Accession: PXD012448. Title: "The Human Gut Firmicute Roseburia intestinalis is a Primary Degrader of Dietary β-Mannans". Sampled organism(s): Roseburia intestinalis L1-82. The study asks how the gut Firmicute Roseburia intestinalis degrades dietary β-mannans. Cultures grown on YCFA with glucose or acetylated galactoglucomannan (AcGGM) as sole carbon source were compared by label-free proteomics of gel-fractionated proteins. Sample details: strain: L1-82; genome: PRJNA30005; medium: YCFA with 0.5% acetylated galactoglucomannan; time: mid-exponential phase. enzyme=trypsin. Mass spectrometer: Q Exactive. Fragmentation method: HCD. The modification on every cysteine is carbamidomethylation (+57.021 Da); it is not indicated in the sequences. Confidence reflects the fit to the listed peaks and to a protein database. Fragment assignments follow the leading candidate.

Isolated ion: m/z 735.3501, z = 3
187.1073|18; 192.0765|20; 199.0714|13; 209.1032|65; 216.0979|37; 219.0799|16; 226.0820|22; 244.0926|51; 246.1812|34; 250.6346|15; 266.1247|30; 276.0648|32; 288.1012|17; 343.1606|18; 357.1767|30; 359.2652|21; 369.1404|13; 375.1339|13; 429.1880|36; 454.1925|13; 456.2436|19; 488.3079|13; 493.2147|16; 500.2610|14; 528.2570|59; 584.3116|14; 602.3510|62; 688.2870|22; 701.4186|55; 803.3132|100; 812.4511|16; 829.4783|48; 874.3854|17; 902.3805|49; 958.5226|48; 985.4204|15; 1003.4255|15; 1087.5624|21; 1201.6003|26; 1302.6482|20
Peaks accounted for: 209.1032 b2, 216.0979 int. TN, 226.0820 int. NE-H2O, 244.0926 int. NE, 246.1812 y2, 266.1247 b3, 276.0648 int. CD, 343.1606 int. VNE, 357.1767 int. EQV, 359.2652 y3, 375.1339 int. VCD, 429.1880 b4, 456.2436 int. VNEL, 488.3079 y4, 493.2147 b9-H2O++, 500.2610 a5, 528.2570 b5, 602.3510 y5, 688.2870 b6, 701.4186 y6, 803.3132 b7, 812.4511 y7-NH3, 829.4783 y7, 874.3854 a8, 902.3805 b8, 958.5226 y8, 985.4204 b9-H2O, 1003.4255 b9, 1087.5624 y9, 1201.6003 y10, 1302.6482 y11
Ranking:
  AHGYVCDVTNEEQVNELVK [0.99]
Formula: C93H146N26O34S; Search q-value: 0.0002; Protein match: Gluconate 5-dehydrogenase (gno, C7G7L0); Residues: 62-80; Organism: Roseburia intestinalis; Measured neutral mass: 2203.028 Da